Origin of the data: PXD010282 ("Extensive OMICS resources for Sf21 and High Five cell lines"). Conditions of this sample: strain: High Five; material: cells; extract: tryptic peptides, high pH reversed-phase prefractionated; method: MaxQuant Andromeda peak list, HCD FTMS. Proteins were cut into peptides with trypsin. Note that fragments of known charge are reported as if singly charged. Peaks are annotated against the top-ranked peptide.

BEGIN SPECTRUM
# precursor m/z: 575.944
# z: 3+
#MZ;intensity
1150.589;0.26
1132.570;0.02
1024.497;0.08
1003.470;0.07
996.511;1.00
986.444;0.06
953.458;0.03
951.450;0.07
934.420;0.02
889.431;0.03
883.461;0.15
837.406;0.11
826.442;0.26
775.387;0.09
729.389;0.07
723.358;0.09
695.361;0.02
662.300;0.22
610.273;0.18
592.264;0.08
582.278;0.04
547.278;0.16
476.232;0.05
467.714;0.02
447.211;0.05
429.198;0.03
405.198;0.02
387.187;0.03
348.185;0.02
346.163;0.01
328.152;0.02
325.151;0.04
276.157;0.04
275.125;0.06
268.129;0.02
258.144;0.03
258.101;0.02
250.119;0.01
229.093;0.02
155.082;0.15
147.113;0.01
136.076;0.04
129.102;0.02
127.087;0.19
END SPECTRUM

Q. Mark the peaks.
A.
mz,ion
147.113,y1 +K
276.157,y2 +E
405.198,y3 +E
476.232,y4 +A
547.278,y5 +A
662.300,y6 +N(deam)
775.387,y7 +L
889.431,y8 +N
1003.470,y9 +N
275.125,b2 +HH
346.163,b3 +A
447.211,b4 +T
610.273,b5 +Y
723.358,b6 +I
837.406,b7 +N
951.450,b8 +N
129.102,y1-18
258.144,y2-18
387.187,y3-18
986.444,y9-17
328.152,b3-18
429.198,b4-18
592.264,b5-18
934.420,b8-17
467.714,b8-17^2+
582.278,a5
695.361,a6
136.076,imm Y

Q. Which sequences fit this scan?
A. HHATYINNLN(deam)AAEEK (99%)

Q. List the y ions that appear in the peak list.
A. y1, y2, y3, y4, y5, y6, y7, y8 and y9.